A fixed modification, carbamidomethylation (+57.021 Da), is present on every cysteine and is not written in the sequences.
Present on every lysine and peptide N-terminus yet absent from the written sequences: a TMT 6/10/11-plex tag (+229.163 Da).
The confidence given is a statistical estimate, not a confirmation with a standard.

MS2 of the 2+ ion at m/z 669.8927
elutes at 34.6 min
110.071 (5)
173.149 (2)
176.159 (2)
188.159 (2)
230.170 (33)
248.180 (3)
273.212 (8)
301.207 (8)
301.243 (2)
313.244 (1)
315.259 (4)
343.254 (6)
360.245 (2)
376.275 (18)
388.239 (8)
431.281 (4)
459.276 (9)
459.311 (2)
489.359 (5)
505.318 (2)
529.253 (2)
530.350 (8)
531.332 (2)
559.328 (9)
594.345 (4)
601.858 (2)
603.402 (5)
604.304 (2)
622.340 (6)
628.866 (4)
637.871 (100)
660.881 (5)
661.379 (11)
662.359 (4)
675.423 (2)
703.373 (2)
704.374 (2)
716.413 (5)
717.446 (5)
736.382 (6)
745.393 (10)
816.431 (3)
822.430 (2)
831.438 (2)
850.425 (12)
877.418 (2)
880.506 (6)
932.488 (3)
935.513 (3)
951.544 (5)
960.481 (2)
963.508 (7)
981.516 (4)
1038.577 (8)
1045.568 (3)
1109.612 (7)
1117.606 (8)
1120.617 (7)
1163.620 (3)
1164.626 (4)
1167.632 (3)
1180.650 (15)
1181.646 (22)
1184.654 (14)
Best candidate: ASAYNNLK
How sure: very strong, 99%
Elemental formula: C54[13C]8H101N13[15N]2O17 | Calculated monoisotopic mass: 1337.7709 Da | Error: -0.0 ppm | Intensity explained: 39% | Bond coverage: 7 of 7 | Precursor neutral mass: 1337.771 Da | Residues whose order the peaks leave open: none
Peaks accounted for:
- 230.170: cleaved tag
- 273.212: a1+
- 301.207: b1+
- 360.245: a2+
- 376.275: y1+
- 388.239: b2+
- 431.281: a3+
- 459.276: b3+
- 489.359: y2+
- 594.345: a4+
- 603.402: y3+
- 622.340: b4+
- 660.881: p-H2O++
- 661.379: p-NH3++
- 717.446: y4+
- 736.382: b5+
- 822.430: a6+
- 850.425: b6+
- 880.506: y5+
- 935.513: a7+
- 951.544: y6+
- 963.508: b7+
- 1038.577: y7+

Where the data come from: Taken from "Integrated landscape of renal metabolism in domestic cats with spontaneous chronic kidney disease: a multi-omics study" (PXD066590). The material is from Felis catus. The sample: material: kidney cortex. Proteins were subjected to digestion with trypsin. The data come from Orbitrap Fusion Lumos.